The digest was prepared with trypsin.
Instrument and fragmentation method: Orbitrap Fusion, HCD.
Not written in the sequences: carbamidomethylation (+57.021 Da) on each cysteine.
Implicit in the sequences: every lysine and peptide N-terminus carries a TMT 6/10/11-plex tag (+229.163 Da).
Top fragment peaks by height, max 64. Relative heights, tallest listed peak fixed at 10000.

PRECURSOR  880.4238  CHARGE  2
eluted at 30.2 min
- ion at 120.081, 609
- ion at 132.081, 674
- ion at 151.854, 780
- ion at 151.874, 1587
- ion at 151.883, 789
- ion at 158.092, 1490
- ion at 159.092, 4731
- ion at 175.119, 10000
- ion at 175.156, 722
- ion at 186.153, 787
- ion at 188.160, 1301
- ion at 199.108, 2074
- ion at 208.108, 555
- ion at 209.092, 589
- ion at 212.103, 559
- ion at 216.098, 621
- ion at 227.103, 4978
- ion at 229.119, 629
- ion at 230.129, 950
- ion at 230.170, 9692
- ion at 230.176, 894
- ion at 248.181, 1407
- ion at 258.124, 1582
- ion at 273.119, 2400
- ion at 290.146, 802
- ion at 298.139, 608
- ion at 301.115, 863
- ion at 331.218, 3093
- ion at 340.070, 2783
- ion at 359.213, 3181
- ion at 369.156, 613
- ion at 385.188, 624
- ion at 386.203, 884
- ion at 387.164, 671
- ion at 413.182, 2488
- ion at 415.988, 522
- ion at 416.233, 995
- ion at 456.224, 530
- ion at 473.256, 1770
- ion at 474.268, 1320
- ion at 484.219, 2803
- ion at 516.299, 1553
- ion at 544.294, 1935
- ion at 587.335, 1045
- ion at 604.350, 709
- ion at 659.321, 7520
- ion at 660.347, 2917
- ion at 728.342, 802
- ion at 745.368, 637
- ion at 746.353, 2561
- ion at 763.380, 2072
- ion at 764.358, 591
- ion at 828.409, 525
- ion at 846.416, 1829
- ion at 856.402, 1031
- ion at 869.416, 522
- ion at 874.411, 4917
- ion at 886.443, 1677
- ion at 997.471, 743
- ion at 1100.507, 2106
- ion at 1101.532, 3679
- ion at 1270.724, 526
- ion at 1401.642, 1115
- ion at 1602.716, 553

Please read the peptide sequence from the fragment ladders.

Converting the precursor at m/z 880.4238 (2+) to neutral mass gives 1758.833 Da.

In the y series, reading runs from the C-terminus and begins at water plus a proton (19.018):
y1 175.119: +156.101 = R
y2 290.146: +115.027 = D
y4 474.268: +184.122 = a gap that fits A + L/I (order open)
y5 660.347: +186.079 = W
y7 886.443: +226.096 = a gap that fits E + P (order open)
y9 1101.532: +215.089 = a gap that fits N + T, or Q + S (order open)
y(n) 1401.642: +300.110 = a gap that fits H + Y, or N + W (order open)
The whole peptide (MH+) lies 358.20 above the last y ion, matching E with the terminal +229.16

From the N-terminus, the b series, with one proton (1.007) as its origin:
b1 359.213: +358.206 = E with the terminal +229.16
b2 416.233: +57.020 = G
b3 473.256: +57.023 = G
b4 544.294: +71.038 = A
b5 659.321: +115.027 = D
b6 746.353: +87.032 = S
b7 874.411: +128.058 = Q
b9 1100.507: +226.096 = a gap that fits E + P (order open)

Result: EGGADSQ[gap 226.096]W[gap 184.122]DR, incomplete where a mass is shown.

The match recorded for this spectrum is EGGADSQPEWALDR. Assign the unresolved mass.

226.096: PE, 226.095 by calculation
184.122: AL, 184.121 by calculation
Its calculated mass is 1758.838 Da, and the precursor gives 1758.833.

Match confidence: very strong, 99%
Fragment ions: y1 175.119, intact tag 230.170, b5 659.321, PE internal 227.103, b7 874.411, immonium W 159.092, y9 1101.532, b1 359.213, a1 331.218, y5 660.347, PEWA internal 484.219, b6 746.353, PEW internal 413.182, y2-NH3 273.119, b9 1100.507, PE-CO internal 199.108, b4 544.294, a7 846.416, b3 473.256, y7 886.443, WA internal 258.124, a4 516.299, y1-NH3 158.092, y4 474.268, y13 1401.642, b7-H2O 856.402, b2 416.233, WA-CO internal 230.129, y3-NH3 386.203, GGAD internal 301.115, y2 290.146, b6-H2O 728.342, y8-NH3 997.471, EWA internal 387.164, LD internal 229.119, SQ internal 216.098, EWA-H2O internal 369.156, PE-H2O internal 209.092, y7-NH3 869.416